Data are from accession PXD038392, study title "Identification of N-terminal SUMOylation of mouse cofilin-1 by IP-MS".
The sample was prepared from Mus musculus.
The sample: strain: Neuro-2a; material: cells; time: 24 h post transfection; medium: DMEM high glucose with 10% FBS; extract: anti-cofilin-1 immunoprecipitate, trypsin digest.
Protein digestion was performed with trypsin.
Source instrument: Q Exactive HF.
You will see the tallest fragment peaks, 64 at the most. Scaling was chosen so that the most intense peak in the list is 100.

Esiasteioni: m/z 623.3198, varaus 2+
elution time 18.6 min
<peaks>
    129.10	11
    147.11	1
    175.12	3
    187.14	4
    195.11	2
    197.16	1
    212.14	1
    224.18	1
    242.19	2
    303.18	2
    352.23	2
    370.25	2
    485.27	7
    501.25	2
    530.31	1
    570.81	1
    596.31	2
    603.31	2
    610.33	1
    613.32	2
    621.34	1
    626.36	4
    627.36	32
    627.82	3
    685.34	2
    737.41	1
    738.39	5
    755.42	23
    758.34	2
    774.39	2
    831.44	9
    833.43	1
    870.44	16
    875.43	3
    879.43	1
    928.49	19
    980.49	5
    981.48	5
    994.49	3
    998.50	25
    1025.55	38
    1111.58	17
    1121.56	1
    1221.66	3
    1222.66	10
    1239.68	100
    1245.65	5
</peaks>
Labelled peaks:
ion	m/z
y1 +K	147.11
b5	485.27
y1-H2O	129.10
Interpretation: IGN(+0.98)AKGDEALEK (unlikely, 20%); alternatively KLNEEIEDQK (unlikely, 10%); alternatively none of these (likely, 70%)